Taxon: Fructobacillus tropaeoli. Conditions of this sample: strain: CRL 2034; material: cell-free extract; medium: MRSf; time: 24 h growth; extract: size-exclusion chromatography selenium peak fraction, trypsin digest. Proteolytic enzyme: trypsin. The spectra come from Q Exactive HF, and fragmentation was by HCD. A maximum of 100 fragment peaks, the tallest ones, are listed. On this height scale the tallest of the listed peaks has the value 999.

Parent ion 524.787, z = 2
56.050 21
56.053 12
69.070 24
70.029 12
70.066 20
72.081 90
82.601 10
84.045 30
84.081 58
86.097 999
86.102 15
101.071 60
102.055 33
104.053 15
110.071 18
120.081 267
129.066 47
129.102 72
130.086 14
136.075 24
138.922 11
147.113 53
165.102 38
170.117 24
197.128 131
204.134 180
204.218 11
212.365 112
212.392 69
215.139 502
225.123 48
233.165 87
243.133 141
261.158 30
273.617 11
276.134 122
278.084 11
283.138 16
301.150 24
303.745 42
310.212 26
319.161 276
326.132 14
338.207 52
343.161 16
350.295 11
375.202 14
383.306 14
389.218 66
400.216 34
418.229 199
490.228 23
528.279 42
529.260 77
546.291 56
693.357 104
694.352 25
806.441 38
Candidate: EIIFQVN(deam)GK - 99%
Modifications: deamidation on N7 | Monoisotopic mass: 1047.5601 Da | Explained intensity: 82% | Cleavages seen: 7 of 8 | Measured neutral mass: 1047.559 Da
Peak assignments: 72.08 (V immonium); 84.05 (E-H2O immonium); 84.08 (K-NH3 immonium); 86.10 (L/I immonium); 101.07 (Q immonium); 102.06 (a1); 120.08 (F immonium); 129.10 (y1-H2O); 130.09 (y1-NH3); 147.11 (y1); 204.13 (y2); 215.14 (a2); 225.12 (b2-H2O); 233.17 (IF-CO internal); 243.13 (b2); 261.16 (IF internal); 276.13 (FQ internal); 301.15 (y3-H2O); 319.16 (y3); 338.21 (b3-H2O); 343.16 (QVN(deam) internal); 375.20 (FQV internal); 389.22 (IFQ internal); 400.22 (y4-H2O); 418.23 (y4); 490.23 (FQVN(deam) internal); 529.26 (y5-NH3); 546.29 (y5); 693.36 (y6); 806.44 (y7)